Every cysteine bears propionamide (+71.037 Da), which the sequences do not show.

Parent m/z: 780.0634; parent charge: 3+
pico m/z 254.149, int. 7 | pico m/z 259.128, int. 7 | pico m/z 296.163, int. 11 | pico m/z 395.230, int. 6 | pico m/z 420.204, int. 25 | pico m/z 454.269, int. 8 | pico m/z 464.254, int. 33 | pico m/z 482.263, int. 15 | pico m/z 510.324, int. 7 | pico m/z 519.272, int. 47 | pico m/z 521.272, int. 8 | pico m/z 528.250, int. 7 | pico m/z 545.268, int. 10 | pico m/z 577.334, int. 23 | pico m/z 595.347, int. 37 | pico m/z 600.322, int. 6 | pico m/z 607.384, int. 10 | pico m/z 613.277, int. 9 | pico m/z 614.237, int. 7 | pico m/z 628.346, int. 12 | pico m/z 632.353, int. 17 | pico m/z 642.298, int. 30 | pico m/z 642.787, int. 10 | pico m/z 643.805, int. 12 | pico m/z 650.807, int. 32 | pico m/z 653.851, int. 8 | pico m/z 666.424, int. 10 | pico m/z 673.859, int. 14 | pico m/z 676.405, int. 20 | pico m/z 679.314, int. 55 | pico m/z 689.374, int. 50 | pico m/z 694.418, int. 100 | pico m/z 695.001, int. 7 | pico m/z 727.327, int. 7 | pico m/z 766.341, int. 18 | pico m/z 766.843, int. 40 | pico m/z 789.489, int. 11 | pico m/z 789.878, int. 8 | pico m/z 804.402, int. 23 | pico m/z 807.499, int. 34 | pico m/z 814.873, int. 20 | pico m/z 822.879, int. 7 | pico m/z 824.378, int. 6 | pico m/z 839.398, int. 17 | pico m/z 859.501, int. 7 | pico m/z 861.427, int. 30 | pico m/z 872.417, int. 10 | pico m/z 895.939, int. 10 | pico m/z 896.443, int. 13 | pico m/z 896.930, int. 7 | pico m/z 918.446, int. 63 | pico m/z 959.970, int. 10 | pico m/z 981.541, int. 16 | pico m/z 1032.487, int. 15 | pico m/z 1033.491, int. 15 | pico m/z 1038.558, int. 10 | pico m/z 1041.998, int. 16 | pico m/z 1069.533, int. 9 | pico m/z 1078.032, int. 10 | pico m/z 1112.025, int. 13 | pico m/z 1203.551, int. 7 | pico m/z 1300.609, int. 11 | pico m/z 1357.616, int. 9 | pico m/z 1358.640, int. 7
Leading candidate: SPPTVLVICGPGNNGGDGLVCAR
Confidence in the match: 99%
Next best: nothing close
Formula: C98H164N30O32S2 | Mass error: +4.9 ppm | Backbone bonds with an ion: 15 of 22 | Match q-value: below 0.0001 | Protein: NAD(P)H-hydrate epimerase (NAXE, Q8NCW5) | Location: 107-129
Assigned peaks:
254.149,a3
296.163,int(PPT)
395.230,int(PPTV)
420.204,y3
454.269,a5
464.254,b5-H2O
482.263,b5
519.272,y4
577.334,b6-H2O
595.347,b6
607.384,int(PPTVLV)
632.353,y5
642.298,y13-NH3^2
650.807,y13^2
676.405,b7-H2O
679.314,y14^2
689.374,y6
694.418,b7
766.341,y15^2
789.489,b8-H2O
804.402,y7
807.499,b8
822.879,y16^2
861.427,y8
872.417,y17^2
918.446,y9
981.541,b9
1032.487,y10
1033.491,y10 isotope
1038.558,b10
1203.551,y12
1300.609,y13
1357.616,y14

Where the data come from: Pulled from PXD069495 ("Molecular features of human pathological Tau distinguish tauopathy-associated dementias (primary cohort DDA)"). Species sampled: Homo sapiens. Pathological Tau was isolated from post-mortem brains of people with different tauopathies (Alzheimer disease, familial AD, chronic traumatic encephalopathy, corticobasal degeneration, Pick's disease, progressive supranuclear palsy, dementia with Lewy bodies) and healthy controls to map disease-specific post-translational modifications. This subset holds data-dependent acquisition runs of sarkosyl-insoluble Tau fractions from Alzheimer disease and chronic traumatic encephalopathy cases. The sample: material: cerebral cortex; clinical group: Alzheimer disease; extract: sarkosyl-insoluble fraction. Peptides were generated by digestion with trypsin. Data acquired on timsTOF Pro.